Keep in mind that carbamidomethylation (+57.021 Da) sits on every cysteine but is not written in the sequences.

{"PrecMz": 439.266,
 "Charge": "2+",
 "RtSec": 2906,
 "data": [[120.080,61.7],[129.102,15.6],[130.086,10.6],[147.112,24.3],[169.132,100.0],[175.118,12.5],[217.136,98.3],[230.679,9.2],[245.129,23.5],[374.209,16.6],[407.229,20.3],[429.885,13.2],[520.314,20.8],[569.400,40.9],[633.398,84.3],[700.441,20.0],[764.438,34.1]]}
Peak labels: y1-H2O = 129.102, y1-NH3 = 130.086, y1 = 147.112, a2 = 217.136, b2 = 245.129, y6-NH3^2 = 374.209, y3 = 407.229, y4 = 520.314, y5-CH4SO = 569.400, y5 = 633.398, y6-CH4SO = 700.441, y6 = 764.438
Call: LMLLM(ox)LK
Match probability: 99%
Other contenders: none close
Molecular formula: C40H76N8O9S2
Calculated mass: 876.5177 Da
Share of listed intensity explained: 68%
Protein's organism: Caenorhabditis elegans
Precursor neutral mass: 876.517 Da
Stretches of unproven order: M5-L6

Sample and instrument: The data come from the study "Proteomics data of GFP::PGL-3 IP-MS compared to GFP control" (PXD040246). The sample analysed here came from Caenorhabditis elegans. The sample: material: embryos; treatment: heat stress (26 °C); extract: GFP-Trap immunoprecipitation. Enzyme: trypsin. Which instrument and fragmentation? Orbitrap Exploris 480 and HCD.